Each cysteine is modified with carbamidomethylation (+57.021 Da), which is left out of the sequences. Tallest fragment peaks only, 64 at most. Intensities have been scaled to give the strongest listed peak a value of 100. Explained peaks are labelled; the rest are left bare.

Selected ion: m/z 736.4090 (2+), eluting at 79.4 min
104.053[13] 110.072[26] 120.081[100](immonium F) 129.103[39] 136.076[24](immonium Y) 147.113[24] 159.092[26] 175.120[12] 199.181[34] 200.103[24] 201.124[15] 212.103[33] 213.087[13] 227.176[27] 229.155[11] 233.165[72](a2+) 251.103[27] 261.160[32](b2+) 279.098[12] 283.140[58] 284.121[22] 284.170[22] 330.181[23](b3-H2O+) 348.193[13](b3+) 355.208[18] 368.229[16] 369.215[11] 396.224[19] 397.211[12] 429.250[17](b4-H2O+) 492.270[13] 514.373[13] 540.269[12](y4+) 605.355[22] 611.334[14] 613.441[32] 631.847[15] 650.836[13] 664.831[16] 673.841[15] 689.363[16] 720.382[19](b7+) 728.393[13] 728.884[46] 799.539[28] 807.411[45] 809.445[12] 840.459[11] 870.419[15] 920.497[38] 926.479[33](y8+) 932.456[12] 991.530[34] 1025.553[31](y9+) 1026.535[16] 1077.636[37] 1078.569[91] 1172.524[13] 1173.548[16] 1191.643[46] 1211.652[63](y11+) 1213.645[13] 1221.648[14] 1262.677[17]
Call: FLSVVSSVLTEKY
Confidence: very high, 99%
Mods: none | Calculated monoisotopic mass: 1470.7970 Da | Mass error: +4.4 ppm | Intensity explained: 27% | Cleavages seen: 6 of 12 | Precursor neutral mass: 1470.803 Da | Order not shown by the fragments: F1-L2, V8-L9, T10-Y13

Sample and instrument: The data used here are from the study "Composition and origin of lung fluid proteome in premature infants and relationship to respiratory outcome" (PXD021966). Sample species: Homo sapiens. Sample details: material: tracheal aspirate; clinical group: intubated premature infant with lung injury. Peptides were produced with trypsin as the protease. Spectra were recorded on Q Exactive using HCD fragmentation.